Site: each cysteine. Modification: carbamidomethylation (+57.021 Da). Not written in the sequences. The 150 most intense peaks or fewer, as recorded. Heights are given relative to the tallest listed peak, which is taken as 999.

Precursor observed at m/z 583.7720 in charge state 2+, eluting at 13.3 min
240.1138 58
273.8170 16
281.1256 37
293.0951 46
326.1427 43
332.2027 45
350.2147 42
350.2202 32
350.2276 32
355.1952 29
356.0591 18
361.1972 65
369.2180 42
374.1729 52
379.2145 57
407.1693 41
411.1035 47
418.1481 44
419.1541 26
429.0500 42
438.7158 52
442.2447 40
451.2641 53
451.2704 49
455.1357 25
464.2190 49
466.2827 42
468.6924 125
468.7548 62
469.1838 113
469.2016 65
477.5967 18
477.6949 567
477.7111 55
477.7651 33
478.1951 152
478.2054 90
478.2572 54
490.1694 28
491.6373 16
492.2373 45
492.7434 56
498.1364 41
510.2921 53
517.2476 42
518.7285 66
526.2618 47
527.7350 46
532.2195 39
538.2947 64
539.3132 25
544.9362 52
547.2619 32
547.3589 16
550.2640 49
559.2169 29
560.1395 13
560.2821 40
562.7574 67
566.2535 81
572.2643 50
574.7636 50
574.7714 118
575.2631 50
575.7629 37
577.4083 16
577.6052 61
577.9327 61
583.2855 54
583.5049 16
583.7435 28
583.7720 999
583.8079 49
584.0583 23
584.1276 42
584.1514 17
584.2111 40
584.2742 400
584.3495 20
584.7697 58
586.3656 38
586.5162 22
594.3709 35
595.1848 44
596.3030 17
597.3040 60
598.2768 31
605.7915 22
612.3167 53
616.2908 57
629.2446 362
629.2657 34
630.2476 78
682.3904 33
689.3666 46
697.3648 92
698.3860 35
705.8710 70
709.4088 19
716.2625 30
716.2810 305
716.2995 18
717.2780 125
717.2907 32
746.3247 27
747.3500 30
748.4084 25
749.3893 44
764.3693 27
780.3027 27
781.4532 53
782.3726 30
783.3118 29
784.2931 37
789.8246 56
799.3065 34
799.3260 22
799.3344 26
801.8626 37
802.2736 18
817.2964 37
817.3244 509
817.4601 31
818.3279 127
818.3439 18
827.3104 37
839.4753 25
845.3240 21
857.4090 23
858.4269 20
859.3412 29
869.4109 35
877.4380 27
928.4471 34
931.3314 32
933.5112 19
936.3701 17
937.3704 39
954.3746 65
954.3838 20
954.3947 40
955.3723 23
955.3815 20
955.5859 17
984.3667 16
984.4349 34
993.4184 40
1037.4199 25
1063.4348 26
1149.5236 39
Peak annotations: internal-HTS = 326.1427, b3-18 = 332.2027, b3 = 350.2202, y2 = 418.1481, y2+i = 419.1541, b4 = 451.2641, internal-PNY(+79.97) = 455.1357, y7-18^2 = 468.6924, y7-17^2 = 469.1838, y7^2 = 477.6949, y7^2+i = 478.1951, b5 = 538.2947, prec-18^2 = 574.7636, prec-17^2 = 575.2631, prec-17^2+i = 575.7629, prec^2 = 583.7720, y4 = 629.2446, y4+i = 630.2476, y5 = 716.2810, y5+i = 717.2780, y5+i = 717.2907, b7 = 749.3893, y6-18 = 799.3065, y6 = 817.3244, y6+i = 818.3279, y7-18 = 936.3701, y7-17 = 937.3704, y7 = 954.3746, y7+i = 955.3723
Likeliest peptide: LVHTSPNY(+79.97)R
Posterior probability: 0.99
Error: +1.1 ppm | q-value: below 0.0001 | Precursor neutral mass: 1165.529 Da | Residues the ladder does not order: L1-V2, P6-N7, Y8-R9

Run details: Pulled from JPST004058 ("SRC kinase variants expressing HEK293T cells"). Source species: Homo sapiens. HEK293T cells expressing GFP-fused SRC kinase domain variants were compared with GFP-only control cells. Phosphopeptides were enriched and analysed by phosphoproteomics to study the effects of the variants. Sample conditions: strain: HEK293T; material: cell lysate; extract: TiO2 phosphopeptide enrichment. The proteins had been digested by trypsin.